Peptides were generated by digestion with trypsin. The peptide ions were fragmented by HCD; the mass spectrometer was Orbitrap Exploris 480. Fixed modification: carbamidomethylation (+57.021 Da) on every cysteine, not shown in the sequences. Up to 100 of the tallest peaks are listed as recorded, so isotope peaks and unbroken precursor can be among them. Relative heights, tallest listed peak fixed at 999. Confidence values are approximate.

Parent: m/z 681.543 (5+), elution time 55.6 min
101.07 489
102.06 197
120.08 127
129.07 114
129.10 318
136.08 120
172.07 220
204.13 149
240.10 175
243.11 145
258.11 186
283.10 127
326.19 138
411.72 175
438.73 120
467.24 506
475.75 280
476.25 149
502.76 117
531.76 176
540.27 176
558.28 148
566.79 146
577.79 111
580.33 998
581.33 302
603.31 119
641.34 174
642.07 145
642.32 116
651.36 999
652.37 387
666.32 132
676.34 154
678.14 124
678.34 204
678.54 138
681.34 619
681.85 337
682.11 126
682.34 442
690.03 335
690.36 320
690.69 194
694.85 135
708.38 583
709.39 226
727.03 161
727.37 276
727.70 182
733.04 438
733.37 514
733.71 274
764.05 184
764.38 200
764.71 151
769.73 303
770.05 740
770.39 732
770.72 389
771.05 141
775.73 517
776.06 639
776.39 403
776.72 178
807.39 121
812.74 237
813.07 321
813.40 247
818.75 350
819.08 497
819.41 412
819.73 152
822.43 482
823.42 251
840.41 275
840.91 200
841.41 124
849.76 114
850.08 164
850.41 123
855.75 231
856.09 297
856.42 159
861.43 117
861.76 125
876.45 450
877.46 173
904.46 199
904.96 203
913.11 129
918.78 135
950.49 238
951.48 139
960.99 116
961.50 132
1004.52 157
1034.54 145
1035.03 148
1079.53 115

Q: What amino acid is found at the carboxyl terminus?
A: Lysine (K).

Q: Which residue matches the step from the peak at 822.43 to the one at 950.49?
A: That is a gap of 128.06, so it matches glutamine (Q) (residue mass 128.06).

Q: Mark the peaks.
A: y2 204.13, y9 876.45, y9^2+ 438.73, y10 1004.52, y10^2+ 502.76, y11^2+ 566.79, y13^2+ 694.85, y15^2+ 840.41, y16^2+ 904.46, y16^3+ 603.31, y17^2+ 960.99, y18^2+ 1034.54, y18^3+ 690.03, y19^3+ 733.04, y20^3+ 775.73, y21^3+ 818.75, y22^3+ 861.43, b3 467.24, b4 580.33, b5 651.36, b5^2+ 326.19, b6 708.38, b7 822.43, b7^2+ 411.72, b8 950.49, b8^2+ 475.75, b9 1079.53, b9^2+ 540.27, y1-18 129.10, y11-17^2+ 558.28, b9-17^2+ 531.76, precursor-17^5+ 678.14, AG internal 129.07, GN internal 172.07, QE-18 internal 240.10, NQ internal 243.11, QE internal 258.11, Q immonium 101.07, E immonium 102.06, F immonium 120.08, Y immonium 136.08, b8^2+ M+1 476.25, b4 M+1 581.33, b5 M+1 652.37, precursor-17^5+ M+1 678.34, precursor-17^5+ M+2 678.54, y18^3+ M+1 690.36, y18^3+ M+2 690.69, b6 M+1 709.39, y19^3+ M+1 733.37, y19^3+ M+2 733.71, y20^3+ M+1 776.06, y20^3+ M+2 776.39, y20^3+ M+3 776.72, y21^3+ M+1 819.08, y21^3+ M+2 819.41, b7 M+1 823.42, y15^2+ M+1 840.91, y15^2+ M+2 841.41, y22^3+ M+1 861.76, y9 M+1 877.46, y16^2+ M+1 904.96, b8 M+1 951.48, y17^2+ M+1 961.50, y18^2+ M+1 1035.03

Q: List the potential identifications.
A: RFYLAGNQEQEFLKYQQQQQGGSQSQKGK
Certainty: 0.99

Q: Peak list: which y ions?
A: y2, y9, y10, y11, y13, y15, y16, y17, y18, y19, y20, y21 and y22.

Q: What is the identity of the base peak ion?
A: m/z 651.36 is due to b5, that is, the first 5 residues (RFYLA), charge 1+.

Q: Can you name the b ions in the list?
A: b3, b4, b5, b6, b7, b8 and b9.

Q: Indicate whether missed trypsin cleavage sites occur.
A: 3 altogether: after R1, K14 and K27.